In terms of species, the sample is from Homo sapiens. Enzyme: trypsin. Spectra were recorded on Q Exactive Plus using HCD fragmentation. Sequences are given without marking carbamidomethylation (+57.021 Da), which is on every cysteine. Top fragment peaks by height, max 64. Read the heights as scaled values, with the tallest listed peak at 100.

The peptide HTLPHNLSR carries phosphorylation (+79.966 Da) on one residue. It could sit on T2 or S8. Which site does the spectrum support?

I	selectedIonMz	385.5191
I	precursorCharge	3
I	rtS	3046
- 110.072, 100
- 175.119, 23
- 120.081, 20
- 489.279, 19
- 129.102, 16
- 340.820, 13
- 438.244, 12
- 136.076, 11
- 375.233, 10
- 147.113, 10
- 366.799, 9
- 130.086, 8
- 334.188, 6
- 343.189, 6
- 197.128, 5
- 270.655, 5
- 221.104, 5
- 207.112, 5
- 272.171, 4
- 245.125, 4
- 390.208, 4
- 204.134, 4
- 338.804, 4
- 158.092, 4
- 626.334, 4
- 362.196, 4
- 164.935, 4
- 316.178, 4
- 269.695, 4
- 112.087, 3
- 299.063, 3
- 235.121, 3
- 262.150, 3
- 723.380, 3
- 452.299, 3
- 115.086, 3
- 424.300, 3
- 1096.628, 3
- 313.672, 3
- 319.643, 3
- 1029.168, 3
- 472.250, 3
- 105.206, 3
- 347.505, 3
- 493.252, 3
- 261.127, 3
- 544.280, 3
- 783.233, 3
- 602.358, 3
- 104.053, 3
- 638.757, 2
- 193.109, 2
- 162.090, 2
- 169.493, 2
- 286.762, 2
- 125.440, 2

Ion evidence (y3 at 375.233, y4 at 489.279 and y5 at 626.334) fits T2, not S8. Assigned site T2: HT(+79.97)LPHNLSR.

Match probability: 0.99
Explained peaks: 175.119 (y1) | 262.150 (y2) | 375.233 (y3) | 489.279 (y4) | 626.334 (y5) | 313.672 (y5 2+) | 723.380 (y6) | 362.196 (y6 2+) | 158.092 (y1-NH3) | 245.125 (y2-NH3) | 472.250 (y4-NH3) | 221.104 (b2-H3PO4) | 334.188 (b3-H3PO4) | 110.072 (imm(H)) | 112.087 (imm(R-NH3))